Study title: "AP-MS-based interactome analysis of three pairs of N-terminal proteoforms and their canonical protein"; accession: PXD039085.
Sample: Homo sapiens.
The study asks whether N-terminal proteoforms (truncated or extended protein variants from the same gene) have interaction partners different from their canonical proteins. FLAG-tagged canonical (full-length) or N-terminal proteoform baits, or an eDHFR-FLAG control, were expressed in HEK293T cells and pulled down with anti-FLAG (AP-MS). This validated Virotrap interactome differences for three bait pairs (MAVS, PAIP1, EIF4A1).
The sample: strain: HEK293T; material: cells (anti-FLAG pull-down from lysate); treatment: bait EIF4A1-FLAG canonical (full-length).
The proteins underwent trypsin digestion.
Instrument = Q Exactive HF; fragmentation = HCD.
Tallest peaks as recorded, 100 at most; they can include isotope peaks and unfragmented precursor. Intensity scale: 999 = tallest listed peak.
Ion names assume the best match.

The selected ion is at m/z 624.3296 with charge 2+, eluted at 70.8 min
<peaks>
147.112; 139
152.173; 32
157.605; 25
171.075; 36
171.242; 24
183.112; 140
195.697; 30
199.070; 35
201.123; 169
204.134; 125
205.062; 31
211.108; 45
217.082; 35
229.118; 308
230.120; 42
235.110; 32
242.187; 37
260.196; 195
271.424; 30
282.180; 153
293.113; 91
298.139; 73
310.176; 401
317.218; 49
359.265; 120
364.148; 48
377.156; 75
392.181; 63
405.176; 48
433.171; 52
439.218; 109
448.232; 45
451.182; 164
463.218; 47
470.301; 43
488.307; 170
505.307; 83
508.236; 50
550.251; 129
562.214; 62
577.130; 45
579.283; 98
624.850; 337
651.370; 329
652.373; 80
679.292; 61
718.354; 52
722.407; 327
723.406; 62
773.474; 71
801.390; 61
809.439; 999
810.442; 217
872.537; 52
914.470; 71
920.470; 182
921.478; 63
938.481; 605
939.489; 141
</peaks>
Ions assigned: y1 at 147.112; a2 at 183.112; ES-H2O internal at 199.070; VE-CO internal at 201.123; b2 at 211.108; ES internal at 217.082; VE internal at 229.118; VE internal iso1 at 230.120; y2-H2O at 242.187; y2 at 260.196; a3 at 282.180; YE internal at 293.113; b3 at 310.176; y3 at 359.265; AYE internal at 364.148; YEV internal at 392.181; b4 at 439.218; ESAY internal at 451.182; AYEV internal at 463.218; y4-H2O at 470.301; y4 at 488.307; b5-H2O at 508.236; b6-H2O at 579.283; y5 at 651.370; y5 iso1 at 652.373; y6 at 722.407; y6 iso1 at 723.406; y7 at 809.439; y7 iso1 at 810.442; y8-H2O at 920.470; y8-H2O iso1 at 921.478; y8 at 938.481; y8 iso1 at 939.489
Proposed peptide: (pyro)-QVVESAYEVIK
Posterior probability: 0.99
Calculated mass: 1246.6445 Da | Precursor error: +0.1 ppm | Bonds covered: 9 of 10 | Protein's organism: Homo sapiens